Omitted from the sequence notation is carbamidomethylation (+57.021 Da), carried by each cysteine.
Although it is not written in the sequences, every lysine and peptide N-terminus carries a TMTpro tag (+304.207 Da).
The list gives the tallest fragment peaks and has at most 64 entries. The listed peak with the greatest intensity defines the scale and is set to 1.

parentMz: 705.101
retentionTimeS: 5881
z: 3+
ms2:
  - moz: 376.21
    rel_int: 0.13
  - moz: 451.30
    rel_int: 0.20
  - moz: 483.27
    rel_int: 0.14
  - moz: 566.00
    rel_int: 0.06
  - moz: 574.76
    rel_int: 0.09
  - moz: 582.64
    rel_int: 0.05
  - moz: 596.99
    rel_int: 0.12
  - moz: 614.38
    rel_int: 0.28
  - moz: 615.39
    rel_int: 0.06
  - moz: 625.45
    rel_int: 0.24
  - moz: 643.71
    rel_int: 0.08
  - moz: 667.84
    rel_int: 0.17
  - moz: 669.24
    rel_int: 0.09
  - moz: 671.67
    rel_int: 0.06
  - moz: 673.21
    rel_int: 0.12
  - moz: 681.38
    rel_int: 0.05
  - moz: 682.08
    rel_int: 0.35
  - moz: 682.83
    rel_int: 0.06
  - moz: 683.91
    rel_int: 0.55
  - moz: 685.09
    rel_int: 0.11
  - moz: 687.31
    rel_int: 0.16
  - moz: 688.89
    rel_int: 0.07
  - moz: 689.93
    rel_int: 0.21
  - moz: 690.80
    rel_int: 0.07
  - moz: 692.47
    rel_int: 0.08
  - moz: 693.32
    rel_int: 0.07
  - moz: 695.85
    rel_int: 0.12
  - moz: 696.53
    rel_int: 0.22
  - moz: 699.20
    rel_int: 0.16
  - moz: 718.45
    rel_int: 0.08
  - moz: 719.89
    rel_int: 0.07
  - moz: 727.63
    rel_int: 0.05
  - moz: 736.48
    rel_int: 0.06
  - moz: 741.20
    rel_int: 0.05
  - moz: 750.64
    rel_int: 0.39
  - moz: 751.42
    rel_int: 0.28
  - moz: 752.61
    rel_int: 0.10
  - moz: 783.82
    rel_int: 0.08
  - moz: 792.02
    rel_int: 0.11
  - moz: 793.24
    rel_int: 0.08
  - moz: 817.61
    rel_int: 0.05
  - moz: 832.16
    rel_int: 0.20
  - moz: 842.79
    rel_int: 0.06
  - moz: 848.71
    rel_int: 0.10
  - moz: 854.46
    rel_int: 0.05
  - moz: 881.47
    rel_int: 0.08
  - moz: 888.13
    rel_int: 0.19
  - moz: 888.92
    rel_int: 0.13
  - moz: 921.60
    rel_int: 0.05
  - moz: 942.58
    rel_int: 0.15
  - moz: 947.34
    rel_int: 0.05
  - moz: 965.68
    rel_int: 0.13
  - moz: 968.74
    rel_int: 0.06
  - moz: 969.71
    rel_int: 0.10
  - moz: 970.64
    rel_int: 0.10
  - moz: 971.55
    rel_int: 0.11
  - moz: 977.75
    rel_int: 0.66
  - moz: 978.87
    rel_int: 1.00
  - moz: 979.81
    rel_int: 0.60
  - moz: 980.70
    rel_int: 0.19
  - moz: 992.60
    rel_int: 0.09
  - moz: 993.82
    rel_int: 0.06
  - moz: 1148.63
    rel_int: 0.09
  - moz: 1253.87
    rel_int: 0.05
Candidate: LKDNLGIHYK (0.99)
Modified residues: only the fixed ones
Monoisotopic mass: 2112.2877 Da
Backbone bonds with an ion: 7 of 9
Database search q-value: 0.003
From protein: A-kinase anchor protein 9 (AKAP9, Q99996)
Protein positions: 655-664
Taxon: Homo sapiens
What each peak is: y1 = 451.30 | y2 = 614.38 | y3++ = 376.21 | y5 = 921.60 | y7 = 1148.63 | y7++ = 574.76 | y9++ = 848.71 | b3 = 965.68 | b3++ = 483.27 | b5++ = 596.99 | b6++ = 625.45 | b7++ = 682.08 | b8++ = 750.64 | b9++ = 832.16 | p-H2O+++ = 699.20 | y2 13C = 615.39

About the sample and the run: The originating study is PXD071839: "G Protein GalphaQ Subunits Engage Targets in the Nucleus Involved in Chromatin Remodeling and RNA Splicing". The sample was obtained from Homo sapiens. Sample conditions: strain: HEK293A; material: cells; extract: streptavidin pulldown of biotinylated proteins; multiplexed conditions: Galphaq(Q209L)-TurboID, Galphaq(wild type)-TurboID, TurboID-CaaX control. Cleavage enzyme: trypsin. The instrument was Orbitrap Fusion, and the fragmentation method was CID. Fragment tolerance: 0.5 m/z.